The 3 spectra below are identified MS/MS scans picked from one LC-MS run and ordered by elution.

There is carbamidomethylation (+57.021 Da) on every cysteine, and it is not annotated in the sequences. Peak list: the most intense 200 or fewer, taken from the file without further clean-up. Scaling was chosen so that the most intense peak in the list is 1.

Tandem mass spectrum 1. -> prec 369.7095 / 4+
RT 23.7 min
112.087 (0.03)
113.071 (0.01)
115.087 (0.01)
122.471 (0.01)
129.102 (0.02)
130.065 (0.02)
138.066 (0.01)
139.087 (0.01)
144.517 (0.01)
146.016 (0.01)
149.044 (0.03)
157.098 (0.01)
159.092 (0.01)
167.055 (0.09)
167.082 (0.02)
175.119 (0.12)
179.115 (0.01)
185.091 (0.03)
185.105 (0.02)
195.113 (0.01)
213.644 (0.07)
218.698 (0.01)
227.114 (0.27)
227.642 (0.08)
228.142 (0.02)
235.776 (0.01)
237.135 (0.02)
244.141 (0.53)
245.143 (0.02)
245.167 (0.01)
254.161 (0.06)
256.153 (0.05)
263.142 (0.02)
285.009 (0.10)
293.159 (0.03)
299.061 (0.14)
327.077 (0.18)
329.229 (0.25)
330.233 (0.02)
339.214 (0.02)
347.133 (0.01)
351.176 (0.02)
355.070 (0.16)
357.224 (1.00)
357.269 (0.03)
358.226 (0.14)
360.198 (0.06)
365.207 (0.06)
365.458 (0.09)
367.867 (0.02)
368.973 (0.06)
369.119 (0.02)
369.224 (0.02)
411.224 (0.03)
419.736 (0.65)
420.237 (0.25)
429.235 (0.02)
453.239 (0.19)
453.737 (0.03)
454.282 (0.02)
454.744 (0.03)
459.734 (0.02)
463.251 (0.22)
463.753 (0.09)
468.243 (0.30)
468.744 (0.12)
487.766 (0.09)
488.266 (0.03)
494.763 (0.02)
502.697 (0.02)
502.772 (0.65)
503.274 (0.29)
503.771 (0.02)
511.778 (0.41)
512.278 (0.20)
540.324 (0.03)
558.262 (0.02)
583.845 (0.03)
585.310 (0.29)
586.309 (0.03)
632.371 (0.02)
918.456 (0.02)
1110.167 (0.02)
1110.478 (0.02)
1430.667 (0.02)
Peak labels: 175.12 -> y1 +R; 360.20 -> y3 +GQ; 585.31 -> y5 +PQ; 293.16 -> y5^2+; 419.74 -> y7^2+ +PR; 463.25 -> y8^2+ +S; 511.78 -> y9^2+ +P; 244.14 -> b2 +SR; 357.22 -> b3 +L; 179.12 -> b3^2+; 454.28 -> b4 +P; 227.64 -> b4^2+; 411.22 -> y7-NH3^2+; 502.77 -> y9-H2O^2+; 227.11 -> b2-NH3; 339.21 -> b3-H2O; 329.23 -> a3; 365.21 -> precursor-H2O^4+; 365.46 -> precursor-NH3^4+; 157.10 -> internal-PS-CO; 167.08 -> internal-PS-H2O; 185.09 -> internal-PS; 195.11 -> internal-PP; 254.16 -> internal-PR; 112.09 -> imm(R-NH3); 228.14 -> b4^2+ iso1; 245.14 -> b2 iso1; 330.23 -> a3 iso1; 358.23 -> b3 iso1; 420.24 -> y7^2+ iso1; 463.75 -> y8^2+ iso1; 503.27 -> y9-H2O^2+ iso1; 512.28 -> y9^2+ iso1; 586.31 -> y5 iso1
Rank 1: SRLPPSPRPQGQR
ID confidence: confident, 99%

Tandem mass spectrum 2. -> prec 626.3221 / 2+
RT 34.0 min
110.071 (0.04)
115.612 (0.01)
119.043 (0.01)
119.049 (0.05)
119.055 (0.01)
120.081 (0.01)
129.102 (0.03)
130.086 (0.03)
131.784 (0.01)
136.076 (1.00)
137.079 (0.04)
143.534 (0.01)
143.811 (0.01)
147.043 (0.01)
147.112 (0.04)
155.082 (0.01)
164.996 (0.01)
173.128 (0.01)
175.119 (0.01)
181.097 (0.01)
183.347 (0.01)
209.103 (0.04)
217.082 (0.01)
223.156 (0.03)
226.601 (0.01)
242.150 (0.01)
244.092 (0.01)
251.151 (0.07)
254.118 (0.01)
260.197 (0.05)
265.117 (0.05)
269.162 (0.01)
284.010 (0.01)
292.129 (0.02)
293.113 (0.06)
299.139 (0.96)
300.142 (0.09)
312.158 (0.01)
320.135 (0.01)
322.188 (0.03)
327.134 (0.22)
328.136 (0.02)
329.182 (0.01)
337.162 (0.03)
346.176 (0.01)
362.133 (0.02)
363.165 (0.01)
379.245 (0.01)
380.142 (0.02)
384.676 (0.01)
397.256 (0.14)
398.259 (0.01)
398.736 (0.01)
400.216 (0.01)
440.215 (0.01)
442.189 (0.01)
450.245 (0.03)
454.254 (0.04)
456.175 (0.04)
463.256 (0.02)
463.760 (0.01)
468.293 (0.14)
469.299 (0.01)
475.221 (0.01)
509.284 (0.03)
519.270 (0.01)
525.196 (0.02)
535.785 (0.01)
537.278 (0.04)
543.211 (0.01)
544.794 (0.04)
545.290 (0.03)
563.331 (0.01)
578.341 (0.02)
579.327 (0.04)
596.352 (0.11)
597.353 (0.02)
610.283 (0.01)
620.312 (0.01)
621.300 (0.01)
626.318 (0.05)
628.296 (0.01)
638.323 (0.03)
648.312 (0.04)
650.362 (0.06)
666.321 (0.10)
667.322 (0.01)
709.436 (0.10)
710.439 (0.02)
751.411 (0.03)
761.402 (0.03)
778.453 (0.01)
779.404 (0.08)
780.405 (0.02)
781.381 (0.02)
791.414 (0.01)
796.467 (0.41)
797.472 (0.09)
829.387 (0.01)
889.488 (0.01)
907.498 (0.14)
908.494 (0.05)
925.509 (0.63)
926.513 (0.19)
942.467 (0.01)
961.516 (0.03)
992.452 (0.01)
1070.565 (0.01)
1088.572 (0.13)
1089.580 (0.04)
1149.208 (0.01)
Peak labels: 147.11 -> y1 +K; 260.20 -> y2 +L; 397.26 -> y3 +H; 468.29 -> y4 +A; 596.35 -> y5 +Q; 709.44 -> y6 +L; 796.47 -> y7 +S; 398.74 -> y7^2+; 925.51 -> y8 +Q[+0.9840]; 463.26 -> y8^2+; 1088.57 -> y9 +Y; 544.79 -> y9^2+; 327.13 -> b2 +YY; 456.18 -> b3 +Q[+0.9840]; 543.21 -> b4 +S; 992.45 -> b8; 129.10 -> y1-H2O; 130.09 -> y1-NH3; 379.25 -> y3-H2O; 579.33 -> y5-NH3; 778.45 -> y7-H2O; 907.50 -> y8-H2O; 454.25 -> y8-H2O^2+; 1070.57 -> y9-H2O; 535.79 -> y9-H2O^2+; 525.20 -> b4-H2O; 299.14 -> a2; 626.32 -> precursor^2+; 209.10 -> internal-AH; 217.08 -> internal-Q[+0.9840]S; 223.16 -> internal-HL-CO; 242.15 -> internal-LQ; 251.15 -> internal-HL; 265.12 -> internal-YQ[+0.9840]-CO; 293.11 -> internal-YQ[+0.9840]; 322.19 -> internal-AHL; 329.18 -> internal-SLQ; 337.16 -> internal-QAH; 400.22 -> internal-SLQA; 450.25 -> internal-LQAH; 110.07 -> imm(H); 136.08 -> imm(Y); 137.08 -> imm(Y) iso1; 300.14 -> a2 iso1; 328.14 -> b2 iso1; 398.26 -> y3 iso1; 463.76 -> y8^2+ iso1; 469.30 -> y4 iso1; 597.35 -> y5 iso1; 710.44 -> y6 iso1; 797.47 -> y7 iso1; 908.49 -> y8-H2O iso1; 926.51 -> y8 iso1; 1089.58 -> y9 iso1
Rank 1: YYQ[+0.9840]SLQAHLK
ID confidence: confident, 99%

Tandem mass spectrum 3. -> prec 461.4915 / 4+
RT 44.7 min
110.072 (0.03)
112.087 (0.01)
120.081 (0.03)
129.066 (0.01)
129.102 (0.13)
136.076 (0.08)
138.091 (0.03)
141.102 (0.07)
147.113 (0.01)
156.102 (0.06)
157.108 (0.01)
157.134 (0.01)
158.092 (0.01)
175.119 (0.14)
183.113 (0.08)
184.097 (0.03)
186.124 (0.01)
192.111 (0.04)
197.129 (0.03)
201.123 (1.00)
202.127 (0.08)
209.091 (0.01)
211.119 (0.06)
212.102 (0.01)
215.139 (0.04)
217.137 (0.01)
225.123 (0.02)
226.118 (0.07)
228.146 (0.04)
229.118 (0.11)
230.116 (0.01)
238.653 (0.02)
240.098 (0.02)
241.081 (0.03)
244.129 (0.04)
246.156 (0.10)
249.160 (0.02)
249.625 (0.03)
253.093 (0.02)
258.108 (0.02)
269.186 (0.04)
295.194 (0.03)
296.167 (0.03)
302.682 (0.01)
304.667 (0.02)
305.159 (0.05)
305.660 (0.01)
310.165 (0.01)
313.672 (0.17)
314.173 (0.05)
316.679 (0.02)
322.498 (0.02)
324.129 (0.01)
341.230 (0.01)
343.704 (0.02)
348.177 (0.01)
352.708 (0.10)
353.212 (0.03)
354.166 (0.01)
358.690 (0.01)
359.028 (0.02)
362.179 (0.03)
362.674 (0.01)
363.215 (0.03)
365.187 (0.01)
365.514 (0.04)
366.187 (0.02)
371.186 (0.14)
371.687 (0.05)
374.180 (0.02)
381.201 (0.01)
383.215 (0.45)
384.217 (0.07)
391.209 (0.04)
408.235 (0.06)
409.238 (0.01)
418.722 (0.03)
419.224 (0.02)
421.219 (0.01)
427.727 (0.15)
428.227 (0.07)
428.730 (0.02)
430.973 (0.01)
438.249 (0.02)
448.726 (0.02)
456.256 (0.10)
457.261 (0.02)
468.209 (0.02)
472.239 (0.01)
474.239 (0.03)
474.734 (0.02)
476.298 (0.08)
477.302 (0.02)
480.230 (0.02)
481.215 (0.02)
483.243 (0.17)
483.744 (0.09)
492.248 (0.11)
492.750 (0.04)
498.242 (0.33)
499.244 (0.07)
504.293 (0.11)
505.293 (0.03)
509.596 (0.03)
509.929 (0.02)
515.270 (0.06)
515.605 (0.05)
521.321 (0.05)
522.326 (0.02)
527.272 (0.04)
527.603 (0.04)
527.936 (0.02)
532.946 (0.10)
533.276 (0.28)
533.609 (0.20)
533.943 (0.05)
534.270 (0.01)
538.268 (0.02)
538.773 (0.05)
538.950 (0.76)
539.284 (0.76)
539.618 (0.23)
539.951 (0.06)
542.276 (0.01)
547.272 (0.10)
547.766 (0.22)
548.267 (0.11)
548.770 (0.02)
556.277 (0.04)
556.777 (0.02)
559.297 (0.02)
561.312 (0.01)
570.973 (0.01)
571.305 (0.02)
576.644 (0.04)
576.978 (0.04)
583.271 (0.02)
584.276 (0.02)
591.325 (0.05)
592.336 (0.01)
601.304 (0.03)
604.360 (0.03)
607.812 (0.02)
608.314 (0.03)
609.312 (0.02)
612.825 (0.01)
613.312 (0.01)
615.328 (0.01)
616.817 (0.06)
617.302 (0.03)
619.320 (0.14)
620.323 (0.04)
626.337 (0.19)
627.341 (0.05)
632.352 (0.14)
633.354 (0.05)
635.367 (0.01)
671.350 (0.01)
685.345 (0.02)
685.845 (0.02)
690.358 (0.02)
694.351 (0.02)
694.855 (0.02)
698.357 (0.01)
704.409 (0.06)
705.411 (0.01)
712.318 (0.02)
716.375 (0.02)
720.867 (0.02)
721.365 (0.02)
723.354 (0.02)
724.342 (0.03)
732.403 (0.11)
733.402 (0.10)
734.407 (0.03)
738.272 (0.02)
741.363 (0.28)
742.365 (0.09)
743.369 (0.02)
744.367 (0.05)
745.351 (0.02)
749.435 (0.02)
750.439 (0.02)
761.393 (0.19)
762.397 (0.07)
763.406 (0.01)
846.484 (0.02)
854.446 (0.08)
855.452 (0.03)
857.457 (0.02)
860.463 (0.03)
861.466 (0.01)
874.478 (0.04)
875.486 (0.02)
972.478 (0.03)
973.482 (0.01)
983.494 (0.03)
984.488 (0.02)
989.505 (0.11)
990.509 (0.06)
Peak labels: 175.12 -> y1 +R; 246.16 -> y2 +A; 383.22 -> y3 +H; 192.11 -> y3^2+; 498.24 -> y4 +D; 249.63 -> y4^2+; 626.34 -> y5 +K; 313.67 -> y5^2+; 741.36 -> y6 +D; 371.19 -> y6^2+; 854.45 -> y7 +L; 427.73 -> y7^2+; 983.49 -> y8 +E; 492.25 -> y8^2+; 556.28 -> y9^2+ +Q; 612.83 -> y10^2+ +L; 694.35 -> y11^2+ +Y; 515.27 -> y12^3+ +R; 538.95 -> y13^3+ +A; 576.64 -> y14^3+ +L; 229.12 -> b2 +DL; 456.26 -> b4 +AR; 619.32 -> b5 +Y; 310.17 -> b5^2+; 732.40 -> b6 +L; 860.46 -> b7 +Q; 989.51 -> b8 +E; 533.28 -> b13^3+; 157.11 -> y1-H2O; 158.09 -> y1-NH3; 228.15 -> y2-H2O; 366.19 -> y3-NH3; 480.23 -> y4-H2O; 481.22 -> y4-NH3; 304.67 -> y5-H2O^2+; 305.16 -> y5-NH3^2+; 723.35 -> y6-H2O; 724.34 -> y6-NH3; 362.18 -> y6-H2O^2+; 362.67 -> y6-NH3^2+; 418.72 -> y7-H2O^2+; 483.24 -> y8-H2O^2+; 547.27 -> y9-H2O^2+; 547.77 -> y9-NH3^2+; 685.35 -> y11-H2O^2+; 685.85 -> y11-NH3^2+; 438.25 -> b4-H2O; 601.30 -> b5-H2O; 972.48 -> b8-NH3; 201.12 -> a2; 591.33 -> a5; 704.41 -> a6; 230.12 -> internal-QE-CO; 240.10 -> internal-QE-H2O; 244.13 -> internal-DK; 253.09 -> internal-DH; 258.11 -> internal-QE; 324.13 -> internal-DHA; 341.23 -> internal-LAR; 391.21 -> internal-ARY; 472.24 -> internal-LDKD; 504.29 -> internal-LARY; 561.31 -> internal-RYLQ; 110.07 -> imm(H); 112.09 -> imm(R-NH3); 136.08 -> imm(Y); 202.13 -> a2 iso1; 305.66 -> y5-NH3^2+ iso1; 314.17 -> y5^2+ iso1; 371.69 -> y6^2+ iso1; 384.22 -> y3 iso1; 419.22 -> y7-H2O^2+ iso1; 428.23 -> y7^2+ iso1; 428.73 -> y7^2+ iso2; 457.26 -> b4 iso1; 483.74 -> y8-H2O^2+ iso1; 492.75 -> y8^2+ iso1; 499.24 -> y4 iso1; 505.29 -> internal-LARY iso1; 515.61 -> y12^3+ iso1; 533.61 -> b13^3+ iso1; 533.94 -> b13^3+ iso2; 539.28 -> y13^3+ iso1; 539.62 -> y13^3+ iso2; 539.95 -> y13^3+ iso3; 548.27 -> y9-NH3^2+ iso1; 548.77 -> y9-NH3^2+ iso2; 556.78 -> y9^2+ iso1; 576.98 -> y14^3+ iso1; 620.32 -> b5 iso1; 627.34 -> y5 iso1; 694.86 -> y11^2+ iso1; 705.41 -> a6 iso1; 733.40 -> b6 iso1; 734.41 -> b6 iso2; 742.37 -> y6 iso1; 743.37 -> y6 iso2; 855.45 -> y7 iso1; 861.47 -> b7 iso1; 973.48 -> b8-NH3 iso1; 990.51 -> b8 iso1
Rank 1: DLARYLQELDKDHAR
ID confidence: confident, 99%

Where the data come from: Species of origin: Homo sapiens. The digestion used trypsin. The fragments were produced by HCD.